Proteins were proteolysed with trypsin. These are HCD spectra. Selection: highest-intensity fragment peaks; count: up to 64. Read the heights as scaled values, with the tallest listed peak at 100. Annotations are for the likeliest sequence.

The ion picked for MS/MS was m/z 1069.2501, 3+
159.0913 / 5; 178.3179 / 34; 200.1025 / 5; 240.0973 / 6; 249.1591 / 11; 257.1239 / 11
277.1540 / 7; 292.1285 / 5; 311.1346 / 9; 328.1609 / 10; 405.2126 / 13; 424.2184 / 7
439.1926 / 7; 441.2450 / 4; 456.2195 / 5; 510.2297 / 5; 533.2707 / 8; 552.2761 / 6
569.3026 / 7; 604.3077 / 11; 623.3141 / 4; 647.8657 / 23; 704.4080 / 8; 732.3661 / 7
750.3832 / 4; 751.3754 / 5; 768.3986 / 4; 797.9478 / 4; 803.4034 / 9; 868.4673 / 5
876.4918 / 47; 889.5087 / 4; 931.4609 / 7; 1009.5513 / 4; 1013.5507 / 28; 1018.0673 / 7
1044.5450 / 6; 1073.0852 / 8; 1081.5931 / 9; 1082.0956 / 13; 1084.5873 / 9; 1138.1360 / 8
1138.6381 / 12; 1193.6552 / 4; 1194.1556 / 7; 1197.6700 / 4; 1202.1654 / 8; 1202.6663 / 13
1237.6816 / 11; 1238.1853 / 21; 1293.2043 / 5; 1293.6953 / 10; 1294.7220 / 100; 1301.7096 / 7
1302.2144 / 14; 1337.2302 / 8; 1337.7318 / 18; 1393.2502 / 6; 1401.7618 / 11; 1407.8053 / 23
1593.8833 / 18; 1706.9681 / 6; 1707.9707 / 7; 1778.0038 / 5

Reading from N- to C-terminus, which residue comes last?
R, that is, arginine.

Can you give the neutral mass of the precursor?
3204.728 Da, obtained as 3 × (m/z − 1.00728).

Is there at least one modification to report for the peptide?
No, there is none to report.

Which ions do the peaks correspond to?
[(876.49, "y8"), (1013.55, "y9 +H"), (1084.59, "y10 +A"), (1197.67, "y11 +L"), (1294.72, "y12 +P"), (647.87, "y12^2"), (1407.81, "y13 +L"), (704.41, "y13^2"), (1593.88, "y14 +W"), (1706.97, "y15 +L"), (1778.00, "y16 +A"), (889.51, "y16^2"), (1081.59, "y19^2 +QQQ"), (1138.14, "y20^2 +I"), (1202.17, "y21^2 +Q"), (1237.68, "y22^2 +A"), (1301.71, "y23^2 +Q"), (1337.23, "y24^2 +A"), (277.15, "b2 +LY"), (405.21, "b3 +Q"), (533.27, "b4 +Q"), (604.31, "b5 +A"), (732.37, "b6 +Q"), (803.40, "b7 +A"), (931.46, "b8 +Q"), (1044.55, "b9 +I"), (1073.09, "y19-NH3^2"), (1193.66, "y21-NH3^2"), (1293.20, "y23-NH3^2"), (249.16, "a2"), (200.10, "QA internal"), (257.12, "QQ internal"), (292.13, "YQ internal"), (328.16, "QQA internal"), (441.25, "QAQI internal"), (456.22, "QQAQ internal"), (159.09, "imm. W"), (1082.10, "y19^2 13C"), (1138.64, "y20^2 13C"), (1194.16, "y21-NH3^2 13C"), (1202.67, "y21^2 13C"), (1238.19, "y22^2 13C"), (1293.70, "y23-NH3^2 13C"), (1302.21, "y23^2 13C"), (1337.73, "y24^2 13C"), (1707.97, "y15 13C")]

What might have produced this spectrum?
LYQQAQAQIQQQALWLPLAHPTAFALTR
Confidence: 99%
Could also be: none in contention

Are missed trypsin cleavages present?
None were missed.

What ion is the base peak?
The signal at m/z 1294.7220 corresponds to y12, namely the last 12 residues (PLAHPTAFALTR), charge 1+.

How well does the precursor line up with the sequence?
Error in ppm: +2.8 (calculated m/z 1069.2472).

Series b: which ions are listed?
b2, b3, b4, b5, b6, b7, b8 and b9.